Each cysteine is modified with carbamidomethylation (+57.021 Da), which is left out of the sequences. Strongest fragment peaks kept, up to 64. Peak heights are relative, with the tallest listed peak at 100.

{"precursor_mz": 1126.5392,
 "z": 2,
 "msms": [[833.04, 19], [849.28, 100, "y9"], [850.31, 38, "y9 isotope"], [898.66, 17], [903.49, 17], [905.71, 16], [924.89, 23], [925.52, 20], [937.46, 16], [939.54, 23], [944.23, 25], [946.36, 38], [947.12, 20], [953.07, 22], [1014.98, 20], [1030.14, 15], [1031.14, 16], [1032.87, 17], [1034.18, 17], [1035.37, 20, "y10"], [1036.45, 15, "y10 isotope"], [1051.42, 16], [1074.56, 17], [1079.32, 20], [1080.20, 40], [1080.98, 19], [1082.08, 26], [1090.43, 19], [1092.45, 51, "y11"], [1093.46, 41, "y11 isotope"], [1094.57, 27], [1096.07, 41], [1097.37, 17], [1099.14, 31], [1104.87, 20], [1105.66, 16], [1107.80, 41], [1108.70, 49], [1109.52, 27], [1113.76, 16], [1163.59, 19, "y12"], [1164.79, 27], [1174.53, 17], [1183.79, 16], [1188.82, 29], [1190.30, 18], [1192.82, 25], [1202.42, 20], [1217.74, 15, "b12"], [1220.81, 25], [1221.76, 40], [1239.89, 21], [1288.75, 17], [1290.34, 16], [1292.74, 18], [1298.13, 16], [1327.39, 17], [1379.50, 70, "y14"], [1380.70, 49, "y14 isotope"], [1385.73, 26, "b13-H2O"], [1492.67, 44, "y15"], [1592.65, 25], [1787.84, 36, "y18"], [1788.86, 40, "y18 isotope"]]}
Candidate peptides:
* YSTLPVVISEAGWPSGGDSSDK - 90%
PTMs: none | Chemical formula: C99H150N24O36 | Precursor mass error: -0.3 ppm | Matched intensity: 33% | Backbone bonds with an ion: 7 of 21 | Organism: Ceratopteris richardii | Precursor neutral mass: 2251.064 Da | Stretches of unproven order: Y1-L4, P5-V7, S9-E10, P14-K22

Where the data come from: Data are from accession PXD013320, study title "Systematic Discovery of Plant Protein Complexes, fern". Sampled organism(s): Ceratopteris richardii. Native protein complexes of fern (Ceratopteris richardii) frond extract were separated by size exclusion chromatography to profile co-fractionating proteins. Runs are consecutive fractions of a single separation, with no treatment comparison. Sample conditions: run type: fraction series; material: frond extract; extract: native extract, size exclusion chromatography. enzyme=trypsin. Acquisition instrument: Orbitrap Fusion. MS2 resolution: low (0.5 m/z tolerance).